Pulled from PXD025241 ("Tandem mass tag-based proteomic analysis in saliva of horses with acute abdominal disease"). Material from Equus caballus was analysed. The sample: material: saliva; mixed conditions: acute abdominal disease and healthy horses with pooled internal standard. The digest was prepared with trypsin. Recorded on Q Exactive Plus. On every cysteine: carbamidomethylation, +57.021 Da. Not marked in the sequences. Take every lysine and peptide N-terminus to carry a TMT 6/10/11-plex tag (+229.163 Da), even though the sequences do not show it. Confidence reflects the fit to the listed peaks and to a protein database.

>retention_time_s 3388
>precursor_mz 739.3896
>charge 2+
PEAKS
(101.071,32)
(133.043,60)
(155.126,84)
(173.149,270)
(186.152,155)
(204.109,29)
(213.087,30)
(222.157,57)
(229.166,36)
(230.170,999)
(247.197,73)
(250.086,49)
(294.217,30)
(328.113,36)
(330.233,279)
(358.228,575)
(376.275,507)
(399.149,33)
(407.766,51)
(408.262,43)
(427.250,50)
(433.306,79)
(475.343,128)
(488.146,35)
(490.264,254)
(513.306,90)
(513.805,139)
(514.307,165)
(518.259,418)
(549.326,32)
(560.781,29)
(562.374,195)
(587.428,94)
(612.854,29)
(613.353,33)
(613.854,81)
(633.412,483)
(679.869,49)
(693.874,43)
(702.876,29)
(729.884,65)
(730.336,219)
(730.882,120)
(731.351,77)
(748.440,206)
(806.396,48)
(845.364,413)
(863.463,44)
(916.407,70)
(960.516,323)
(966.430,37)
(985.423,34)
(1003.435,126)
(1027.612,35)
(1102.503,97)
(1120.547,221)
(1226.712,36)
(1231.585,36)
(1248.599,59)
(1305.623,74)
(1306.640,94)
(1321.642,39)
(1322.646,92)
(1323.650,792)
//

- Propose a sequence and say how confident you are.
  QCPDDASVK
Certainty: 0.99
Other candidates: none

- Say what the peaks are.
  y1 at 376.275; y2 at 475.343; y3 at 562.374; y4 at 633.412; y5 at 748.440; y6 at 863.463; y7 at 960.516; y8 at 1120.547; y8^2 at 560.781; b1 at 358.228; b2 at 518.259; b4 at 730.336; b5 at 845.364; b6 at 916.407; b7 at 1003.435; b8 at 1102.503; b7-H2O at 985.423; a1 at 330.233; a2 at 490.264; p-NH3^2 at 730.882; internal PD at 213.087; internal PDD at 328.113; internal PDDA at 399.149; internal CPDD at 488.146; Imm-Q at 101.071; Imm-C(cam) at 133.043; tag ion at 230.170

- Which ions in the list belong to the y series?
  y1, y2, y3, y4, y5, y6, y7 and y8.